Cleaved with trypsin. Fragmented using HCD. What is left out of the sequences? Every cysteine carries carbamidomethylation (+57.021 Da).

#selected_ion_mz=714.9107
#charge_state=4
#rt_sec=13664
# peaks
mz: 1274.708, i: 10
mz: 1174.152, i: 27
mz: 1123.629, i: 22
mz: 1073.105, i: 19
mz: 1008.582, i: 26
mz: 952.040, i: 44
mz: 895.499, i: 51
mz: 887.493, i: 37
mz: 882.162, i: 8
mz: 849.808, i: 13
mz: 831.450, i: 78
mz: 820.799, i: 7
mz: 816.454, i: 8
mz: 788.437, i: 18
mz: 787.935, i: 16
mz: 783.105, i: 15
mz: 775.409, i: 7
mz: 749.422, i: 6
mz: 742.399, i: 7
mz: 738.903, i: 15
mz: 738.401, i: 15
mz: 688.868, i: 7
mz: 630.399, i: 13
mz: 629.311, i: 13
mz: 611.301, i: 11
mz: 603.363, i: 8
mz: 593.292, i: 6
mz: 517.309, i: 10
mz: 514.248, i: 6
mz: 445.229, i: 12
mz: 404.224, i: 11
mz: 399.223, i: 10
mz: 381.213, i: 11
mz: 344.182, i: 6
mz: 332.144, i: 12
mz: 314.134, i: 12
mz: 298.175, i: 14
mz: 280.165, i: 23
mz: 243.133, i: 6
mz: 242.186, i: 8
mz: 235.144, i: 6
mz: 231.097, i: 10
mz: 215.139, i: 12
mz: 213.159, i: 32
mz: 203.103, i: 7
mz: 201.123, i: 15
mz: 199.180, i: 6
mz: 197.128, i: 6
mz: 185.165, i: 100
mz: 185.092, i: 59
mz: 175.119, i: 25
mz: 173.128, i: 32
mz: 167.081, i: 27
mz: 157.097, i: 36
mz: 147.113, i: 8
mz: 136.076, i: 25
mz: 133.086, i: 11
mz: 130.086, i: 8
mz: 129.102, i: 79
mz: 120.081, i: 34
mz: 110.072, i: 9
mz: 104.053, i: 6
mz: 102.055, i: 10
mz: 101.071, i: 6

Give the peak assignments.
175.12	y1 +R
404.22	y3 +TQ
517.31	y4 +I
630.40	y5 +L
816.45	y7 +GE
887.49	y8 +A
688.87	y12++
738.40	y13++ +V
787.94	y14++ +V
831.45	y15++ +S
895.50	y16++ +K
952.04	y17++ +L
1008.58	y18++ +I
1073.11	y19++ +E
1123.63	y20++ +T
749.42	y20+++
1174.15	y21++ +T
783.11	y21+++
820.80	y22+++ +I
849.81	y23+++ +S
882.16	y24+++ +P
213.16	b2 +VL
185.17	a2
157.10	internal PS-CO
167.08	internal PS-H2O
173.13	internal SI-CO
185.09	internal PS
197.13	internal IT-H2O
201.12	internal SI
203.10	internal TT
215.14	internal IT
231.10	internal TE
242.19	internal LK
243.13	internal EI
280.17	internal LPS-H2O
298.18	internal LPS
314.13	internal TTE-H2O
332.14	internal TTE
344.18	internal TEI
399.22	internal PSIT
445.23	internal ITTE
629.31	internal PSITTE
101.07	imm. Q
102.06	imm. E
120.08	imm. F
738.90	y13++ M+1
788.44	y14++ M+1

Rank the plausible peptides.
VLPSITTEILKSVVARFDAGELITQR
P(correct): 0.99

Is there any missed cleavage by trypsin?
2 skipped, after K11 and R16.

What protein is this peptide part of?
Prohibitin 1 (PHB1, P35232), residues 118 to 143.

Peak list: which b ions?
b2.

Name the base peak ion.
m/z 185.165 is due to a2, that is, the first 2 residues (VL), charge 1+, minus CO.